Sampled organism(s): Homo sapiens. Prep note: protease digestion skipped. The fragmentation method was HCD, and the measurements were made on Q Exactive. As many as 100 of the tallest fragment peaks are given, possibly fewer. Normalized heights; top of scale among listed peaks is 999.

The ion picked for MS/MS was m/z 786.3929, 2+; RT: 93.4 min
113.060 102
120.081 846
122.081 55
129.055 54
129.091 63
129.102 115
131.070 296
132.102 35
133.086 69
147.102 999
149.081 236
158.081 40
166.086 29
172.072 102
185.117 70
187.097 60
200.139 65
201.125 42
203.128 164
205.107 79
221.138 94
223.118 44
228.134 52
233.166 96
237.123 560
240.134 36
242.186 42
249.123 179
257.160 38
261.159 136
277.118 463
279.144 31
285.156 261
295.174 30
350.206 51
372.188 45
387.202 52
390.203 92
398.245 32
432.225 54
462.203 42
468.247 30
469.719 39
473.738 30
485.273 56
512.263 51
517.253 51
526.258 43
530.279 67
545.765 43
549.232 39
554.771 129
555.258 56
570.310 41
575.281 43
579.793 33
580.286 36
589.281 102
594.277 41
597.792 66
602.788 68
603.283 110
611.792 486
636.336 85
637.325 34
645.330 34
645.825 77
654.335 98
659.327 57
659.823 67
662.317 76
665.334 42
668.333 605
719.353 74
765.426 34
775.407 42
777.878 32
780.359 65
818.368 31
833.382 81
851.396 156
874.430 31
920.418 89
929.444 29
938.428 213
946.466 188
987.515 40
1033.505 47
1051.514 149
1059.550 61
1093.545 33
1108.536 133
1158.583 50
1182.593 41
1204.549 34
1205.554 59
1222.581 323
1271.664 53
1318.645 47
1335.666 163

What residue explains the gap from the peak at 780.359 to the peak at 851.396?
Spacing 71.037 -> alanine (A), residue mass 71.037.

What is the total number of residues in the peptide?
Residue count: 14.

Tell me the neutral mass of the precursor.
Mass (neutral) 1570.771 Da, computed as (m/z − 1.00728) × 2.

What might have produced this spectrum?
FEIKM(ox)DASLGNLFA 0.99

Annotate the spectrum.
m/z 237.123: y2 +FA
m/z 350.206: y3 +L
m/z 1182.593: y11
m/z 277.118: b2 +FE
m/z 390.203: b3 +I
m/z 665.334: b5 +KM(ox)
m/z 780.359: b6 +D
m/z 851.396: b7 +A
m/z 938.428: b8 +S
m/z 469.719: b8^2
m/z 1051.514: b9 +L
m/z 526.258: b9^2
m/z 1108.536: b10 +G
m/z 554.771: b10^2
m/z 1222.581: b11 +N
m/z 611.792: b11^2
m/z 1335.666: b12 +L
m/z 668.333: b12^2
m/z 372.188: b3-H2O
m/z 833.382: b7-H2O
m/z 874.430: b8-CH4SO
m/z 920.418: b8-H2O
m/z 987.515: b9-CH4SO
m/z 1033.505: b9-H2O
m/z 517.253: b9-H2O^2
m/z 545.765: b10-H2O^2
m/z 1158.583: b11-CH4SO
m/z 1205.554: b11-NH3
m/z 602.788: b11-H2O^2
m/z 603.283: b11-NH3^2
m/z 1271.664: b12-CH4SO
m/z 1318.645: b12-NH3
m/z 659.327: b12-H2O^2
m/z 659.823: b12-NH3^2
m/z 249.123: a2
m/z 777.878: prec-NH3^2
m/z 172.072: internal GN
m/z 200.139: internal NL-CO
m/z 201.125: internal SL
m/z 228.134: internal NL
m/z 233.166: internal LF-CO
m/z 242.186: internal IK
m/z 261.159: internal LF
m/z 285.156: internal LGN
m/z 432.225: internal GNLF
m/z 462.203: internal KM(ox)DA
m/z 120.081: imm F

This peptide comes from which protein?
Protein FAM3C (FAM3C, Q92520), residues 27 to 40.

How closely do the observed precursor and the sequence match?
Theoretical m/z = 786.3923, thus error = +0.7 ppm.

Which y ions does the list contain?
y2, y3 and y11.

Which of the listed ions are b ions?
b2, b3, b5, b6, b7, b8, b9, b10, b11 and b12.